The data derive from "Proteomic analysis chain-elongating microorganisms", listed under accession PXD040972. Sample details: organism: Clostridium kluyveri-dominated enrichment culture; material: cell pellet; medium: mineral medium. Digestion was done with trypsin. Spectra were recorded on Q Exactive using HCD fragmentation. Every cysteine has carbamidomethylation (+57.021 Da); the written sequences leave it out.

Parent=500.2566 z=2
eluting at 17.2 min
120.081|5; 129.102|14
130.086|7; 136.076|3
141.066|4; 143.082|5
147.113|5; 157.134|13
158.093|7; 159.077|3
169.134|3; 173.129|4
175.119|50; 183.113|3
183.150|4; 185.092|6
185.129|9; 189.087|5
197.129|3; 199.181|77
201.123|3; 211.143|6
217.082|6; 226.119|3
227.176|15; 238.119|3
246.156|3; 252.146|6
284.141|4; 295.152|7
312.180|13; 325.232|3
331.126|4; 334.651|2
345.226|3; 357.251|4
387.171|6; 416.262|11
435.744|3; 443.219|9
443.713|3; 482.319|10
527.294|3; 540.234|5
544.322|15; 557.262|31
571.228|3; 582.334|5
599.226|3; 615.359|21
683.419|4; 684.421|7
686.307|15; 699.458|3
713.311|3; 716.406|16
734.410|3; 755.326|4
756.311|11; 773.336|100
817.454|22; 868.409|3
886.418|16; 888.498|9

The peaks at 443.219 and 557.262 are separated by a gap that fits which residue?
The two peaks differ by 114.043; this matches asparagine (N), residue mass 114.043.

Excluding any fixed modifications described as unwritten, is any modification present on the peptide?
Negative.

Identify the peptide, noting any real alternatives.
LLSENMHR (99%)

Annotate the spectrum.
773.336	y6
199.181	a2
175.119	y1
557.262	y4
886.418	y7
227.176	b2
686.307	y5
312.180	y2
756.311	y6-NH3
443.219	y3
158.093	y1-NH3
295.152	y2-NH3
217.082	internal SE
387.171	y6²⁺
189.087	internal SE-CO
540.234	y4-NH3
331.126	internal SEN
173.129	internal LS-CO
755.326	y6-H2O
443.713	y7²⁺
201.123	internal LS
868.409	y7-H2O
183.113	internal LS-H2O
334.651	y5-H2O²⁺

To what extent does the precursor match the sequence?
Expected m/z 500.2557; deviation +1.9 ppm.

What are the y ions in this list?
y1, y2, y3, y4, y5, y6 and y7.